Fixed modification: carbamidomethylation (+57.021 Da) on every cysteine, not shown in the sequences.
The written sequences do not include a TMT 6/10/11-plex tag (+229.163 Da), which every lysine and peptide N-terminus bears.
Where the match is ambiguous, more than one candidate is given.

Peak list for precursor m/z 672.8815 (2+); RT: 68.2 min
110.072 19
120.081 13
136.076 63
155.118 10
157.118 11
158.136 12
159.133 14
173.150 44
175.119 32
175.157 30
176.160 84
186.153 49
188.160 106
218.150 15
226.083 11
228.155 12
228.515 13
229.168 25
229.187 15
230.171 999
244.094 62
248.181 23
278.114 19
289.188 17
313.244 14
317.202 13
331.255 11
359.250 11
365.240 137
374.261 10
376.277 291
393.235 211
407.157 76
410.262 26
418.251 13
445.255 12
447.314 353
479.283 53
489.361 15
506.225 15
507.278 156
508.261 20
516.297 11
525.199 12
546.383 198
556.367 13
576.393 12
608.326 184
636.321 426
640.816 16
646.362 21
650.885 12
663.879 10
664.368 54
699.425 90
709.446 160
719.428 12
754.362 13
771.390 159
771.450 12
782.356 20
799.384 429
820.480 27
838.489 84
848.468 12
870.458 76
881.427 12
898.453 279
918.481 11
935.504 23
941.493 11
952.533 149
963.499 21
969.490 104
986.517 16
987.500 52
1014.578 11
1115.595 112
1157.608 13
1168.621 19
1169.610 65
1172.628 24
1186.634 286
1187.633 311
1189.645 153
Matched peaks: 376.277 [y1 +K]; 447.314 [y2 +A]; 546.383 [y3 +V]; 709.446 [y4 +Y]; 838.489 [y5 +E]; 952.533 [y6 +N]; 393.235 [b1 +Y]; 507.278 [b2 +N]; 636.321 [b3 +E]; 799.384 [b4 +Y]; 898.453 [b5 +V]; 969.490 [b6 +A]; 359.250 [y1-NH3]; 820.480 [y5-H2O]; 935.504 [y6-NH3]; 782.356 [b4-NH3]; 881.427 [b5-NH3]; 365.240 [a1]; 479.283 [a2]; 608.326 [a3]; 771.390 [a4]; 870.458 [a5]; 941.493 [a6]; 663.879 [parent-H2O 2+]; 664.368 [parent-NH3 2+]; 226.083 [int(NE-H2O)]; 244.094 [int(NE)]; 407.157 [int(NEY)]; 506.225 [int(NEYV)]; 136.076 [imm Y]; 230.171 [cleaved tag]
Best hit: YNEYVAK (very high)
Modified residues: only the fixed ones | Formula: C57[13C]8H99N11[15N]2O17 | Precursor mass error: -0.5 ppm | Intensity explained: 70% | Bond coverage: 6 of 6 | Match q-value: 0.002 | Source protein: Fatty acid synthase subunit alpha (FAS2, P19097) | Position in protein: 1670-1676 | Organism: Saccharomyces cerevisiae | Neutral mass: 1343.748 Da

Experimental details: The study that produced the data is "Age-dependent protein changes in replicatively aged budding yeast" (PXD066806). The origin of the sample is Saccharomyces cerevisiae. Proteins were proteolysed with trypsin. Instrument | Q Exactive.